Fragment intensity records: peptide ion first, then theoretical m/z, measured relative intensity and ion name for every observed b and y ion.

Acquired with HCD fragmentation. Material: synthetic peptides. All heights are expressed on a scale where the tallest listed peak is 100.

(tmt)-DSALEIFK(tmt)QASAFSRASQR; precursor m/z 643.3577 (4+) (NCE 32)
175.119	67	y1
345.197	30	b1
352.694	10	y6^2
432.229	7	b2
461.247	17	y4
503.266	33	b3
522.628	7	y12^3
540.781	13	y10^2
571.651	13	y13^3
604.810	30	y11^2
609.346	100	y14^3
616.350	40	b4
617.348	10	y5
652.360	13	y15^3
681.905	50	b8^2
690.055	17	y16^3
704.061	23	b15^3
713.734	17	y17^3
742.745	33	y18^3
745.393	100	b5
745.935	23	b9^2
799.437	73	b18^3
856.973	13	y13^2
858.477	17	b6

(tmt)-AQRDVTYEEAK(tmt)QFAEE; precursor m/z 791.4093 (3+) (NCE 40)
148.060	20	y1
277.103	6	y2
293.187	15	b3^2
301.207	24	b1
350.701	100	b4^2
400.235	9	b5^2
450.759	17	b6^2
495.209	2	y4
532.290	16	b7^2
585.367	8	b3
596.812	39	b8^2
661.333	39	b9^2
696.852	15	b10^2
700.394	17	b4
799.462	4	b5
875.480	13	b11^2
900.510	5	b6
939.510	10	b12^2
980.525	7	y6
1013.044	3	b13^2
1051.562	7	y7
1063.573	4	b7
1180.605	3	y8
1192.616	6	b8
1321.659	5	b9
1392.696	2	b10

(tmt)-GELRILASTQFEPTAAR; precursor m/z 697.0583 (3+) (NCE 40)
175.119	100	y1
246.156	11	y2
258.150	4	y5^2
287.192	8	b1
317.193	15	y3
343.213	30	b4^2
399.755	3	b5^2
416.234	45	b2
418.241	14	y4
456.297	6	b6^2
491.816	6	b7^2
515.294	98	y5
529.318	22	b3
535.332	9	b8^2
585.856	13	b9^2
644.336	12	y6
649.885	62	b10^2
685.419	3	b4
723.419	19	b11^2
787.941	26	b12^2
791.405	19	y7
836.467	3	b13^2
837.470	11	y15^2
886.991	2	b14^2
919.463	6	y8
1020.511	6	y9
1107.543	11	y10
1170.704	3	b9
1178.580	11	y11
1291.664	6	y12
1298.763	3	b10
1404.748	2	y13

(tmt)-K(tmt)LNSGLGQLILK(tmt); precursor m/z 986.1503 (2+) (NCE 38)
376.276	100	y1
489.360	73	y2
536.350	5	b6^2
564.861	7	b7^2
587.428	65	b1
602.444	33	y3
628.890	87	b8^2
685.432	53	b9^2
700.512	21	b2
715.528	19	y4
741.974	14	b10^2
798.516	8	b11^2
814.555	20	b3
843.586	4	y5
900.608	24	y6
901.587	17	b4
958.609	19	b5
1013.692	6	y7
1070.714	13	y8
1071.693	23	b6
1128.714	15	b7
1157.745	9	y9
1256.773	35	b8
1271.788	14	y10
1369.857	28	b9
1384.873	14	y11
1482.941	23	b10
1596.025	12	b11